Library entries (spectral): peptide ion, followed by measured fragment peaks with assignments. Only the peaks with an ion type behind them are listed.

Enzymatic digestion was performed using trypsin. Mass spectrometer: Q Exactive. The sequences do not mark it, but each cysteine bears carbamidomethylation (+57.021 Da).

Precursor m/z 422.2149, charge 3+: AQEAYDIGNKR
102.055; 0.09 (E immonium)
136.076; 1.00 (Y immonium)
173.092; 0.15 (int EA-CO)
175.119; 0.27 (y1)
183.077; 0.21 (b2-NH3)
200.103; 0.14 (b2)
201.088; 0.07 (int EA)
279.098; 0.15 (int YD)
303.214; 0.06 (y2)
350.136; 0.07 (int AYD)
417.256; 0.05 (y3)
457.250; 0.10 (y4-NH3)
474.278; 0.77 (y4)
587.361; 0.73 (y5)
702.389; 0.53 (y6)
865.449; 0.27 (y7)
Probability correct: 0.99